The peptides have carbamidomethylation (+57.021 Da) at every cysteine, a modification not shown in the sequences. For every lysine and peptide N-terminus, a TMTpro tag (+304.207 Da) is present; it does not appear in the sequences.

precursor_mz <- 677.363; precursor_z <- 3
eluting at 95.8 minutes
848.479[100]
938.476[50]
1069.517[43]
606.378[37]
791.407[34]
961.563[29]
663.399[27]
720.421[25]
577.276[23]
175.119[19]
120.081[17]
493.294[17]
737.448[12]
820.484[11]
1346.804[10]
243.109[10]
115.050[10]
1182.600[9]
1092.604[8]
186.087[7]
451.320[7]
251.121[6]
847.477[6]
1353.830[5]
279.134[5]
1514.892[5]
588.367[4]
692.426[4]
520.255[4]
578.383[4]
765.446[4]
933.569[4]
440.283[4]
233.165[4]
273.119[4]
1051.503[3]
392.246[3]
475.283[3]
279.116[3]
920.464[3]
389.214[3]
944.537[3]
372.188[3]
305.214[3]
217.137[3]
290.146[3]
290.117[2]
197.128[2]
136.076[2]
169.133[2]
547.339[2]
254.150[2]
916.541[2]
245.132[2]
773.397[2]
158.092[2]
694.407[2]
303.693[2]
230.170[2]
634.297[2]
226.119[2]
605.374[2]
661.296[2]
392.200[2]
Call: STIGGQIMFLTGMVDR (0.99)
Mods: only the fixed ones | Theoretical neutral mass: 2029.0661 Da | Intensity explained: 87% | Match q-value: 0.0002 | Precursor neutral mass: 2029.067 Da
Peaks accounted for: 848.479 (b6+); 938.476 (y8+); 1069.517 (y9+); 606.378 (b3+); 791.407 (y7+); 961.563 (b7+); 663.399 (b4+); 720.421 (b5+); 577.276 (y5+); 175.119 (y1+); 120.081 (imm(F)); 493.294 (b2+); 820.484 (a6+); 243.109 (internal GGQ); 115.050 (internal GG); 1182.600 (y10+); 1092.604 (b8+); 186.087 (internal GQ); 251.121 (internal MF-CO); 588.367 (b3-H2O+); 692.426 (a5+); 520.255 (y4+); 578.383 (a3+); 933.569 (a7+); 273.119 (y2-NH3+); 1051.503 (y9-H2O+); 392.246 (b1+); 475.283 (b2-H2O+); 279.116 (internal MF); 920.464 (y8-H2O+); 389.214 (y3+); 944.537 (b7-NH3+); 372.188 (y3-NH3+); 305.214 (cleaved tag); 217.137 (internal IM-CO); 290.146 (y2+); 290.117 (internal TGM); 245.132 (internal IM); 773.397 (y7-H2O+); 158.092 (y1-NH3+); 661.296 (y6-NH3+); 392.200 (internal IMF)

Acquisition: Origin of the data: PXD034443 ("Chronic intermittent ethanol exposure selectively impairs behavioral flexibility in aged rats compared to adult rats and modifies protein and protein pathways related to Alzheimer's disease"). The analysed material came from Rattus norvegicus. Conditions of this sample: material: hippocampus; time: young adult (8 weeks old at start); tmt mix: ethanol gavage and water gavage rats; fraction: 16. Proteolysis was carried out with trypsin. Mass spectrometer used: Q Exactive HF.